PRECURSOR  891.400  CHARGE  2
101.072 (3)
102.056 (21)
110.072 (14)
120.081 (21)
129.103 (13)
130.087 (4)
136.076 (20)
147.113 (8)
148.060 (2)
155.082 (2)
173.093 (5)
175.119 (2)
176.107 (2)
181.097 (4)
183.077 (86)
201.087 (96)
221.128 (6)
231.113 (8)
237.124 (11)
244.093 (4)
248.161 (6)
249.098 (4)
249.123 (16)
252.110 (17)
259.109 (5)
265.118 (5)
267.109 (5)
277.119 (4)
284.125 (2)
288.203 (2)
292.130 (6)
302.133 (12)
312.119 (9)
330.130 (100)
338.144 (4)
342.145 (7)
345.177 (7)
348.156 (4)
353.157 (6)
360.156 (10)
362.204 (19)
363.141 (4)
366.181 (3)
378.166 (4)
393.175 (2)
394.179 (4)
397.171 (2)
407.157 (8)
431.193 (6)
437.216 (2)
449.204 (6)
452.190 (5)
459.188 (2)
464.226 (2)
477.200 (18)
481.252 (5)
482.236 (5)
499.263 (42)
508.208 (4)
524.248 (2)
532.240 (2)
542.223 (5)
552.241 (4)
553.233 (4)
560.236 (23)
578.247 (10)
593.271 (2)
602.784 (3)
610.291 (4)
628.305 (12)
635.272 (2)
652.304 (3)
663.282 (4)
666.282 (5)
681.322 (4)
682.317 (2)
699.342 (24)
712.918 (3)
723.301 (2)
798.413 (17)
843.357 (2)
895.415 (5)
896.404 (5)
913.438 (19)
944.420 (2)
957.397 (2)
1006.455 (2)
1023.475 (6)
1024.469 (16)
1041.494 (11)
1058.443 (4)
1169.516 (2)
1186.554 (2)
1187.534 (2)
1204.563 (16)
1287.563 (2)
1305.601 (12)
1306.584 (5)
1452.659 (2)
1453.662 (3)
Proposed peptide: (+42.01)-SAEFTYQDVAEHNTK - firm
Modifications: acetylation on the N-terminus
Formula: C77H112N20O29
Theoretical neutral mass: 1780.7904 Da
Bond coverage: 13 of 14
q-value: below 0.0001
Protein: Probable cytochrome b5 (B23L21.190, Q9P5L0)
Residues: 2-16
Residues whose order the peaks leave open: S1-A2
Identified fragments:
101.072,Imm-Q
102.056,a1
110.072,Imm-H
120.081,Imm-F
129.103,y1-H2O
130.087,y1-NH3
136.076,Imm-Y
147.113,y1
173.093,a2
183.077,b2-H2O
201.087,b2
221.128,FT-CO internal
231.113,FT-H2O internal
237.124,TY-CO internal
244.093,QD internal
248.161,y2
249.098,EH-H2O internal
249.123,FT internal
252.110,HN internal
259.109,EF-H2O internal
265.118,TY internal
267.109,EH internal
277.119,EF internal
292.130,YQ internal
302.133,a3
312.119,b3-H2O
330.130,b3
338.144,AEH internal
345.177,y3-NH3
348.156,AEF internal
353.157,HNT internal
360.156,EFT-H2O internal
362.204,y3
378.166,EFT internal
393.175,TYQ internal
407.157,YQD internal
437.216,VAEH internal
449.204,a4
452.190,AEHN internal
459.188,b4-H2O
477.200,b4
481.252,y4-H2O
482.236,y4-NH3
499.263,y4
508.208,TYQD internal
560.236,b5-H2O
578.247,b5
602.784,y10^2
610.291,y5-H2O
628.305,y5
682.317,y6-NH3
699.342,y6
723.301,b6-H2O
798.413,y7
896.404,y8-NH3
913.438,y8
1024.469,y9-NH3
1041.494,y9
1186.554,y10-H2O
1187.534,y10-NH3
1204.563,y10
1305.601,y11

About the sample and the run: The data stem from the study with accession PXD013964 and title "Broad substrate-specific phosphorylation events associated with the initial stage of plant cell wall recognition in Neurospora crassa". Organism: Neurospora crassa. Experimental condition: strain: FGSC 2489; genotype: wild type; medium: Vogel's salts, pre-grown on 2% sucrose; treatment: D-galacturonic acid + L-rhamnose; dose: 1 mM each; time: 2 minute. Digestion: trypsin. The spectra were recorded on Q Exactive.